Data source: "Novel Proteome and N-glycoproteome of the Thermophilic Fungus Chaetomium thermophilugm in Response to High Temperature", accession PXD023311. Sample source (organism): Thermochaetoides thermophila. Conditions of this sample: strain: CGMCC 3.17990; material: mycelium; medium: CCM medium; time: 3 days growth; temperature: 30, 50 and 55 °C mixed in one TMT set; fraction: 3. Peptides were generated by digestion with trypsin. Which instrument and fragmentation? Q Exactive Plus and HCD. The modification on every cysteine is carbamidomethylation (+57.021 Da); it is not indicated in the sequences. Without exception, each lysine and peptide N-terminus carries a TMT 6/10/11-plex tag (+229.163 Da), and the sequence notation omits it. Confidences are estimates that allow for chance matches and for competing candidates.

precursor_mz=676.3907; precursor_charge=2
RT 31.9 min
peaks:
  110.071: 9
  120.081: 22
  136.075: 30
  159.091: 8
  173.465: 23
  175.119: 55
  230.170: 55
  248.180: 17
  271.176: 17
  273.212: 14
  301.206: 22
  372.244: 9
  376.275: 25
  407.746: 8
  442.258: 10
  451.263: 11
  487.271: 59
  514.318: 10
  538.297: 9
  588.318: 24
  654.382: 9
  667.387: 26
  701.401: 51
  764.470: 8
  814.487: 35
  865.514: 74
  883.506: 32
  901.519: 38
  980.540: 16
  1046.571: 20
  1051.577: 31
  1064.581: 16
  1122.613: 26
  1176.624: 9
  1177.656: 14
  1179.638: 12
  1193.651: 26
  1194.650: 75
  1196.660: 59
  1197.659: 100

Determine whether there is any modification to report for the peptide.
None.

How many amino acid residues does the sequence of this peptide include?
10 residues.

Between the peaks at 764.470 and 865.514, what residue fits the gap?
The residue matching the gap of 101.044 is threonine (T), residue mass 101.048.

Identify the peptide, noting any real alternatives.
AADTLLSYLR
How sure: almost certain

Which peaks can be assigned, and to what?
y(7)+ = 865.51, b(3)+ = 487.27, tag ion = 230.17, y(1)+ = 175.12, b(5)+ = 701.40, b(7)+ = 901.52, b(6)+ = 814.49, b(7)-H2O+ = 883.51, y(9)+ = 1051.58, imm Y = 136.08, parent-H2O++ = 667.39, b(4)+ = 588.32, b(1)+ = 301.21, b(8)-H2O+ = 1046.57, y(2)-NH3+ = 271.18, y(8)+ = 980.54, b(8)+ = 1064.58, a(1)+ = 273.21, b(9)+ = 1177.66, y(3)+ = 451.26, b(2)+ = 372.24, y(4)+ = 538.30, y(6)+ = 764.47

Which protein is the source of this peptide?
HTH CENPB-type domain-containing protein (CTHT_0024110, G0S5A4, Chaetomium thermophilum), residues 494 to 503.

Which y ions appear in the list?
y1, y3, y4, y6, y7, y8 and y9.

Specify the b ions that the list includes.
b1, b2, b3, b4, b5, b6, b7, b8 and b9.

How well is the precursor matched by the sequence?
Since the calculated m/z is 676.3928, the error works out to -3.1 ppm.